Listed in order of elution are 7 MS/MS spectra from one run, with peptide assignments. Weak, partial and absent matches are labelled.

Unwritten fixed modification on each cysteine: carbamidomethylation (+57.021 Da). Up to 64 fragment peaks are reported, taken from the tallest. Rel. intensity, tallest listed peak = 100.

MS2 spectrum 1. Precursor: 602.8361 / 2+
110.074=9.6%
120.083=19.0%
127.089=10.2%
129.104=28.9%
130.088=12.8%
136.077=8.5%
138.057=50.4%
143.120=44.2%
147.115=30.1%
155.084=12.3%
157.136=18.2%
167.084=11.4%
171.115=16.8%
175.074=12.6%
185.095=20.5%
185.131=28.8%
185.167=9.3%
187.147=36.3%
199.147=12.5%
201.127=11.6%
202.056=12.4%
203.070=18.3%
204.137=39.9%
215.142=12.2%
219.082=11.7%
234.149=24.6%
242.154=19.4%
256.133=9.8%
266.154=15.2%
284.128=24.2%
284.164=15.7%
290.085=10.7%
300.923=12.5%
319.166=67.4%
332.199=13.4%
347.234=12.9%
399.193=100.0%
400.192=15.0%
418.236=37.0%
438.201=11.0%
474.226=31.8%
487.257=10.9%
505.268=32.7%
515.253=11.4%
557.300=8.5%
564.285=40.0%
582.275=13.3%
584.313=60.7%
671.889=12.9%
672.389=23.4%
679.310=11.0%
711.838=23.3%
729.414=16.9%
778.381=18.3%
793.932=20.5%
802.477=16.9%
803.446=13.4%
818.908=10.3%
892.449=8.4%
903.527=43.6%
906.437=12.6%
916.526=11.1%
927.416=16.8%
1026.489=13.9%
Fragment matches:
129.104: y1-H2O
130.088: y1-NH3
147.115: y1
175.074: a2
203.070: b2
234.149: y2
284.128: b3-H2O
347.234: y3
802.477: y7
903.527: y8
ID: DSVTNDLLISK (0.90)
Matched intensity: 16%
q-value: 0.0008

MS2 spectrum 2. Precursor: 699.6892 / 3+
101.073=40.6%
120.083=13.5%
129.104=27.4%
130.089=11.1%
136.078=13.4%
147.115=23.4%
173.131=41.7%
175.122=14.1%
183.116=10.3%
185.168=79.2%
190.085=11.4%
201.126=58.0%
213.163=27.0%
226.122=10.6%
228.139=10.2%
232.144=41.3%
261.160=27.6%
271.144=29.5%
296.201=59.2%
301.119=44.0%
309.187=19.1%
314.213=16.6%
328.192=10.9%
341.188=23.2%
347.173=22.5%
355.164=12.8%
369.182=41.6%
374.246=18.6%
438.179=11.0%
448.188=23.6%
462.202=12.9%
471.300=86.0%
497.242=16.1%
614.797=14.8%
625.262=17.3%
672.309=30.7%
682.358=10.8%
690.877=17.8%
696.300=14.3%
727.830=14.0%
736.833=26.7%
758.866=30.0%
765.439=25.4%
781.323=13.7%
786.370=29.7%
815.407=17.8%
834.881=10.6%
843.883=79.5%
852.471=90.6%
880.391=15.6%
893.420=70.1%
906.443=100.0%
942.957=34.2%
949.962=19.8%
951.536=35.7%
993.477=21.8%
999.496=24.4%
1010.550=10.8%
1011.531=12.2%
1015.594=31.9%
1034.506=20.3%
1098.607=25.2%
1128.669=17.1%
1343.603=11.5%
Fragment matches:
129.104: y1-H2O
130.089: y1-NH3
136.078: Y immonium
147.115: y1
185.168: a2
213.163: b2
261.160: y2
374.246: y3
758.866: y13(2+)
815.407: y14(2+)
942.957: y17(2+)
999.496: y18(2+)
ID: VLN(-17.03)SAIANAEHNYDLDINK (0.35)

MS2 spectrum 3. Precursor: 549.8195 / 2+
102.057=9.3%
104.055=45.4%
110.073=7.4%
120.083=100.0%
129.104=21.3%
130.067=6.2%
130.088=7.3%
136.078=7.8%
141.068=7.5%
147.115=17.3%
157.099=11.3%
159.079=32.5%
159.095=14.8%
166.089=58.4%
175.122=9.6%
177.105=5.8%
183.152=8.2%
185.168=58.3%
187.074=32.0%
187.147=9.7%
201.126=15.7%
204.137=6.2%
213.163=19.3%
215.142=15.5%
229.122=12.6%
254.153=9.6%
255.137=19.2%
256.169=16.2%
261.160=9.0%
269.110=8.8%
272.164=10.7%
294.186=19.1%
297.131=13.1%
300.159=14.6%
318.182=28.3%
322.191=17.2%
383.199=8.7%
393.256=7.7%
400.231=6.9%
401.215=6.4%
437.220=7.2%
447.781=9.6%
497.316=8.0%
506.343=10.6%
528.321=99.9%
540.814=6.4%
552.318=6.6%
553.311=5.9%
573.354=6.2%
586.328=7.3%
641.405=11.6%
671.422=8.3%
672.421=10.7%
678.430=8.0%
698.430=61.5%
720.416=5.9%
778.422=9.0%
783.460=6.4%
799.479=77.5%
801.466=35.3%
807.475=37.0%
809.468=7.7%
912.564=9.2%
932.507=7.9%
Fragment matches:
129.104: y1-H2O
130.088: y1-NH3
147.115: y1
159.079: a2
187.074: b2
204.137: y2
261.160: y3
272.164: a3
300.159: b3
318.182: y4
383.199: b4-H2O
447.781: y10-H2O(2+)
528.321: y6
540.814: prec-H2O(2+)
553.311: b6-H2O
641.405: y7
698.430: y8
799.479: y9
912.564: y10
ID: N(+0.98)ALTGLPIGGGK (0.98)
Matched intensity: 39%
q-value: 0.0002
Taxon: Brochothrix thermosphacta

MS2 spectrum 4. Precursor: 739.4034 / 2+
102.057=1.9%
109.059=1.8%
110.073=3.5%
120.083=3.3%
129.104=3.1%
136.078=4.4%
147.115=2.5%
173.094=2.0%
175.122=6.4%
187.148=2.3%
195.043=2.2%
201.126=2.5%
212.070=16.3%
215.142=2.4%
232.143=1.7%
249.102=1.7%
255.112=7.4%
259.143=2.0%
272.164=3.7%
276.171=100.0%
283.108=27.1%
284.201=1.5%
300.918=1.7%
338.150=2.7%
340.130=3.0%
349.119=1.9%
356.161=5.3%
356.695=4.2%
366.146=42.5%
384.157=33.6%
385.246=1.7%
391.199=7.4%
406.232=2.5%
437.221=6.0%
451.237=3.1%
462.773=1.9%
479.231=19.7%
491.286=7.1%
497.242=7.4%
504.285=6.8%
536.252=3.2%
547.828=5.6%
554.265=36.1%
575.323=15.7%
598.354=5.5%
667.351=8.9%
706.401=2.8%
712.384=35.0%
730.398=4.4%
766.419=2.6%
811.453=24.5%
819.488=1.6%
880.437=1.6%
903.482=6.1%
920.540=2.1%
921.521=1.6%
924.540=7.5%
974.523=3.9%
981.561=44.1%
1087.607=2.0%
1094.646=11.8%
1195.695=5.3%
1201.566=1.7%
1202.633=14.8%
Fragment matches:
110.073: H immonium
173.094: int(AT)
175.122: y1
187.148: int(TL-CO)
195.043: b2-NH3
212.070: b2
215.142: int(TL)
255.112: a3
259.143: y2-NH3
272.164: int(TLG)
276.171: y2
283.108: b3
284.201: int(LGL)
356.161: a4
366.146: b4-H2O
384.157: b4
391.199: y3
406.232: y7(2+)
437.221: int(HAID)
462.773: y8(2+)
479.231: b5-H2O
491.286: y9(2+)
497.242: b5
504.285: y4
536.252: b6-H2O
547.828: y10(2+)
554.265: b6
575.323: y5
598.354: y11(2+)
667.351: b7
712.384: y6
730.398: prec-H2O(2+)
766.419: b8
811.453: y7
903.482: b9
924.540: y8
974.523: b10
981.561: y9
1087.607: b11
1094.646: y10
1195.695: y11
1202.633: b12
ID: N(-17.03)NATLGLVHAIDTR (0.40); alternatively NN(-17.03)ATLGLVHAIDTR (0.35)

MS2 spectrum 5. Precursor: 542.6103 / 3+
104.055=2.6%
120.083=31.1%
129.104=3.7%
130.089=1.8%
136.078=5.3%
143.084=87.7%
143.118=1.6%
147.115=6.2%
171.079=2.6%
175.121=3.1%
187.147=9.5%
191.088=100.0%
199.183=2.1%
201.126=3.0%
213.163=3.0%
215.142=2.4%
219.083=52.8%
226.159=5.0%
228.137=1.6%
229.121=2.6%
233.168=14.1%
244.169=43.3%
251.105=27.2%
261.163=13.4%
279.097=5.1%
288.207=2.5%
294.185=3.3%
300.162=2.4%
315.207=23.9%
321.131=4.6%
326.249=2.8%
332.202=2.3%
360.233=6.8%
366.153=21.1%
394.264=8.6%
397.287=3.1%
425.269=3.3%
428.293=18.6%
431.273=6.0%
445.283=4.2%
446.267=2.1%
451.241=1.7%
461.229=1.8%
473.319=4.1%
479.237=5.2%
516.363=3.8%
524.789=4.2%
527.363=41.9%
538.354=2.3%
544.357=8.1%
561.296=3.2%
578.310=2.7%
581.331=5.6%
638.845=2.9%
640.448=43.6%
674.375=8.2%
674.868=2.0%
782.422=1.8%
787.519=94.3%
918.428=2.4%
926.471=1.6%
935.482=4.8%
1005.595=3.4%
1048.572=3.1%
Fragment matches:
136.078: Y immonium
175.121: y1
251.105: a2
288.207: y2
425.269: y3
524.789: y8(2+)
538.354: y4
581.331: y9(2+)
638.845: y10(2+)
782.422: y6
935.482: y7
1048.572: y8
ID: DYADLLH(+15.99)EDLHIR (0.40)

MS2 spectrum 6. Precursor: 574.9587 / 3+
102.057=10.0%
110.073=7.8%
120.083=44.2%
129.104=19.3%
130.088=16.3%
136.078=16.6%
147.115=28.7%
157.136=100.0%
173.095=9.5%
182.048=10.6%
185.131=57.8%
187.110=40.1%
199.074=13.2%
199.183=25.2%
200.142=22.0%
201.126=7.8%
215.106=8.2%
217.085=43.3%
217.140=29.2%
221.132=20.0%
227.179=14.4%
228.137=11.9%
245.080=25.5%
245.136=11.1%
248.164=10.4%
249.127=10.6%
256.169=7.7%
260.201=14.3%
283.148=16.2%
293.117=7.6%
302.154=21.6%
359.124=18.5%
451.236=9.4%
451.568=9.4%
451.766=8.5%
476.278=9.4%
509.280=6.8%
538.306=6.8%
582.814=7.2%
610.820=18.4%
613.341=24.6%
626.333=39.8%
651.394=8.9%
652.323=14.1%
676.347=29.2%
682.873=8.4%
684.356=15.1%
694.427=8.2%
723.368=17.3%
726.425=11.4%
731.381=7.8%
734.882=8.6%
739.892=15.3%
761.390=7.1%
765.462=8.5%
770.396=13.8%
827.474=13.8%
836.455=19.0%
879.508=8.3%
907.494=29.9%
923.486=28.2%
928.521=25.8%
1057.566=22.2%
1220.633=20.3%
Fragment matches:
102.057: E immonium
110.073: H immonium
120.083: F immonium
129.104: y1-H2O
130.088: y1-NH3
147.115: y1
217.085: a2
245.080: b2
260.201: y2
359.124: b3
451.766: y8(2+)
509.280: y9(2+)
582.814: y10(2+)
626.333: y11(2+)
682.873: y12(2+)
694.427: y6
731.381: y13-NH3(2+)
739.892: y13(2+)
765.462: y7
ID: N(+0.98)ENISFDHAFTSVLK (0.98)
Matched intensity: 29%
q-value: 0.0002
Taxon: Brochothrix thermosphacta

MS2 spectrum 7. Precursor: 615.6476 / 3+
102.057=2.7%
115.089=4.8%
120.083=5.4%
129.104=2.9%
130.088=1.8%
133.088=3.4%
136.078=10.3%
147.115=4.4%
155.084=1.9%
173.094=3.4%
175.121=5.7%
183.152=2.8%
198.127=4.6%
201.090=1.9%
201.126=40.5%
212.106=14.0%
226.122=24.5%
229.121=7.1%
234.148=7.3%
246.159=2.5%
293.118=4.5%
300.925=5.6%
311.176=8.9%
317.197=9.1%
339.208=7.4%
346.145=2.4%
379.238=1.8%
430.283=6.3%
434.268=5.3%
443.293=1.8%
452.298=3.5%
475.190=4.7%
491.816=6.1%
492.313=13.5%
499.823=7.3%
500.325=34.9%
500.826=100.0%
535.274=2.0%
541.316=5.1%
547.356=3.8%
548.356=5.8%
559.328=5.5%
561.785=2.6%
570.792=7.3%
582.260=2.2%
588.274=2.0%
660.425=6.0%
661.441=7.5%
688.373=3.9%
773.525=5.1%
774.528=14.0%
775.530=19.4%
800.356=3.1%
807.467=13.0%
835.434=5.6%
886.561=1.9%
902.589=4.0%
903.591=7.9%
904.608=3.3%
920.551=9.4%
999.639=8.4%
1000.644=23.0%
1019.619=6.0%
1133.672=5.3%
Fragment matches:
102.057: a1
120.083: F immonium
136.078: Y immonium
173.094: a2
175.121: y1
201.090: b2
246.159: y2
317.197: y3
346.145: b3-H2O
430.283: y4
541.316: y5-H2O
559.328: y5
688.373: y6
800.356: b7
835.434: y7
ID: EAYELVAPIFEEIAAR with an aluminium ion in place of three protons (+23.958 Da) (unlocalised) (0.40)

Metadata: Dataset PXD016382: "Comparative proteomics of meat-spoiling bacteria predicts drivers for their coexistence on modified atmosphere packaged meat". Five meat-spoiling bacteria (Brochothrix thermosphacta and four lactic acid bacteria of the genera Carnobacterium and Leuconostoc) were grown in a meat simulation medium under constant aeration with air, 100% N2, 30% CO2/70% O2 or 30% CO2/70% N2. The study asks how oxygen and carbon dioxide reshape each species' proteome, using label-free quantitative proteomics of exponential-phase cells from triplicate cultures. Sample conditions: material: bacterial cells; medium: meat simulation medium; time: exponential growth phase. Peptides were generated by digestion with trypsin. Spectra were recorded on Q Exactive HF-X using HCD fragmentation.